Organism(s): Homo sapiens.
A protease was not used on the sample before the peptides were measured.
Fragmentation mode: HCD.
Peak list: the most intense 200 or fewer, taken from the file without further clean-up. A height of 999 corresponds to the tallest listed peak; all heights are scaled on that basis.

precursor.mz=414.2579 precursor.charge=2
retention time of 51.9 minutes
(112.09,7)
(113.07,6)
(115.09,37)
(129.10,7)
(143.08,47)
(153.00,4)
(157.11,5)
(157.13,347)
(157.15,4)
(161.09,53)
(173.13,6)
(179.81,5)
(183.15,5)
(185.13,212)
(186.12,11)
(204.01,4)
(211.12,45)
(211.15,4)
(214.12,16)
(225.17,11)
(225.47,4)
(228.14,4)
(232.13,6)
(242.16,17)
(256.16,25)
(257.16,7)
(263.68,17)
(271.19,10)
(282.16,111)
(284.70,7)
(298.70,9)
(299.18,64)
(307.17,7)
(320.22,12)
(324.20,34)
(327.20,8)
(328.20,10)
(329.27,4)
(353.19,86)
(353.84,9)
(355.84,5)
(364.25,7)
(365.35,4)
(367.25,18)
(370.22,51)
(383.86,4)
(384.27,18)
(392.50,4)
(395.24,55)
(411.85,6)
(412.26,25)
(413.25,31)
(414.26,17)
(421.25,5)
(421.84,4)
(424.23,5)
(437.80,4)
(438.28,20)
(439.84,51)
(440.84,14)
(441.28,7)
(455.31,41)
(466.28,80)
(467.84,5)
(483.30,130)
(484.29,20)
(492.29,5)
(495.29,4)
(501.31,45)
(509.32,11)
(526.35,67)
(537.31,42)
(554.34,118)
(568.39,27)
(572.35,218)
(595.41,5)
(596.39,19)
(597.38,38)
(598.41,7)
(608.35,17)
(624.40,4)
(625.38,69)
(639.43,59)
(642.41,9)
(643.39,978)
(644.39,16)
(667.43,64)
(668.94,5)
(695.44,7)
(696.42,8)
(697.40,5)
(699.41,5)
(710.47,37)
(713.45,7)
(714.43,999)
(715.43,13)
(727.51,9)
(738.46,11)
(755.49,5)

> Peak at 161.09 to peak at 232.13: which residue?
gap=71.04; residue=alanine (A); residue mass=71.04

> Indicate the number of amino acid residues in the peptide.
Peptide length = 9 residues.

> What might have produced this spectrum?
LAAARLAAA, probability 99%

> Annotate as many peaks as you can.
112.09 imm. R-NH3, 143.08 y2-H2O, 157.13 a2, 161.09 y2, 185.13 b2, 214.12 y3-H2O, 232.13 y3, 242.16 b5(2+), 256.16 b3, 298.70 b6(2+), 299.18 AAR internal, 327.20 b4, 370.22 AAAR internal, 412.26 AARL internal, 414.26 prec(2+), 455.31 a5, 466.28 b5-NH3, 483.30 b5, 484.29 y5-NH3, 501.31 y5, 568.39 a6, 572.35 y6, 596.39 b6, 639.43 a7, 643.39 y7, 644.39 y7+i, 667.43 b7, 697.40 y8-NH3, 710.47 a8, 714.43 y8, 715.43 y8+i, 738.46 b8